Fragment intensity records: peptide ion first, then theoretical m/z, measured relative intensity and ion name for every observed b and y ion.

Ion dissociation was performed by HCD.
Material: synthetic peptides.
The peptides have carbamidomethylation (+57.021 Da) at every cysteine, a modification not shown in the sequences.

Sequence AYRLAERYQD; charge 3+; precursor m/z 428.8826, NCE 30
134.045 33 y1
196.108 8 b3²⁺
235.108 4 b2
391.209 33 b3
430.741 78 b7²⁺
504.293 20 b4
512.272 18 b8²⁺
525.770 41 y8²⁺
575.330 14 b5
576.301 49 b9²⁺
581.268 14 y4
607.302 100 y9²⁺
704.373 4 b6
710.310 20 y5
781.348 8 y6
894.432 4 y7

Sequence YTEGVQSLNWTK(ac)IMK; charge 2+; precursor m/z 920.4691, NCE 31
147.113 18 y1
265.118 30 b2
278.153 32 y2
391.237 22 y3
394.161 5 b3
451.182 33 b4
550.251 21 b5
561.343 43 y4
662.391 48 y5
848.470 40 y6
962.513 78 y7
1075.597 42 y8
1162.629 100 y9
1290.688 88 y10
1389.756 14 y11
1446.777 30 y12
1575.820 7 y13

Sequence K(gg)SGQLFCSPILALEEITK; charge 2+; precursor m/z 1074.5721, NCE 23
248.160 17 y2
330.177 24 b2
361.245 13 y3
387.199 9 b3
490.287 22 y4
515.257 42 b4
619.330 28 y5
628.341 99 b5
732.414 27 y6
775.410 91 b6
803.451 44 y7
829.932 11 b14²⁺
894.453 28 b15²⁺
909.987 17 y16²⁺
916.535 26 y8
935.440 52 b7
950.995 13 b16²⁺
1001.519 32 b17²⁺
1022.472 62 b8
1126.672 70 y10
1213.704 83 y11
1232.609 34 b10
1345.693 23 b11
1373.734 99 y12
1416.730 32 b12
1520.803 100 y13
1529.814 20 b13
1633.887 35 y14
1818.967 21 y16

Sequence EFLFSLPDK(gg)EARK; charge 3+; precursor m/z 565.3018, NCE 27
147.113 1 y1
277.118 16 b2
303.214 1 y2
390.202 3 b3
430.733 1 y6²⁺
479.259 64 y7²⁺
503.294 2 y4
535.801 23 y8²⁺
537.271 2 b4
579.317 86 y9²⁺
652.852 100 y10²⁺
709.394 41 y11²⁺
745.432 3 y5
782.928 3 y12²⁺
860.458 3 y6
957.511 24 y7
1157.627 2 y9

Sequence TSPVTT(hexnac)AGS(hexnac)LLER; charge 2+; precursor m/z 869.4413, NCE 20
175.119 6 y1
189.087 14 b2
286.140 2 b3
304.162 8 y2
385.208 24 b4
417.246 8 y3
486.256 9 b5
530.330 6 y4
775.401 100 y11²⁺
861.420 1 b7
1353.674 5 y9

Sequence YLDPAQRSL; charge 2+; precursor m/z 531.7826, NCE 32
277.155 12 b2
336.195 13 y6²⁺
375.235 2 y3
392.182 9 b3
393.709 2 y7²⁺
503.294 5 y4
574.331 9 y5
671.383 100 y6
786.410 33 y7
899.495 5 y8

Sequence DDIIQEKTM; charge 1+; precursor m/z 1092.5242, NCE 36
231.061 12 b2
251.106 5 y2
344.145 100 b3
379.201 21 y3
457.229 26 b4
508.244 8 y4
585.288 5 b5
636.302 7 y5
714.330 7 b6
749.386 3 y6
862.470 1 y7
943.473 8 b8

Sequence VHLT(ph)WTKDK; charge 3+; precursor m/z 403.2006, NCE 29
147.113 39 y1
237.135 100 b2
246.145 8 y4²⁺
262.140 49 y2
350.219 26 b3
390.235 39 y3
491.282 71 y4
677.362 23 y5

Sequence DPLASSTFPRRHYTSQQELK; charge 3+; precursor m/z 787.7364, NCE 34
147.113 47 y1
213.087 53 b2
260.197 38 y2
326.171 43 b3
389.239 5 y3
397.208 16 b4
484.240 4 b5
723.384 3 y11²⁺
732.389 5 y6
771.910 5 y12²⁺
833.436 4 y7
895.968 9 y14²⁺
922.956 10 b16²⁺
939.484 15 y15²⁺
983.000 58 y16²⁺
986.985 6 b17²⁺
996.500 8 y8
1018.519 100 y17²⁺
1051.506 40 b18²⁺
1075.061 47 y18²⁺
1108.048 7 b19²⁺
1123.587 3 y19²⁺
1133.559 6 y9

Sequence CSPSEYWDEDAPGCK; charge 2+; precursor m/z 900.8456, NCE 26
248.070 16 b2
345.123 1 b3
364.165 2 y3
432.155 2 b4
461.218 38 y4
532.255 12 y5
561.197 5 b5
647.282 6 y6
724.261 6 b6
776.324 7 y7
777.314 100 y13²⁺
820.830 6 y14²⁺
891.351 20 y8
910.340 2 b7
1077.431 26 y9
1240.494 24 y10
1340.474 6 b11
1369.536 7 y11
1456.568 5 y12
1553.621 13 y13

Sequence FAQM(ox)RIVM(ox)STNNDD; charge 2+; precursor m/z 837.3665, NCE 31
219.113 16 b2
249.072 13 y2
347.171 12 b3
363.115 20 y3
431.734 5 b7²⁺
477.158 16 y4
505.252 20 b8²⁺
548.768 6 b9²⁺
578.205 7 y5
650.308 26 b5
656.313 4 b11²⁺
665.237 8 y6
713.334 4 b12²⁺
763.392 38 b6
812.273 11 y7
862.460 100 b7
1009.496 55 b8
1096.528 17 b9
1197.575 26 b10
1311.618 16 b11
1327.562 8 y11

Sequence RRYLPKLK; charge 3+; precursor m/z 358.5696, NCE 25
147.113 20 y1
157.108 2 b2²⁺
238.640 1 b3²⁺
243.176 1 y4²⁺
260.197 6 y2
295.182 3 b4²⁺
343.708 3 b5²⁺
407.756 100 b6²⁺
464.298 50 b7²⁺
485.345 5 y4
589.357 1 b4
814.505 3 b6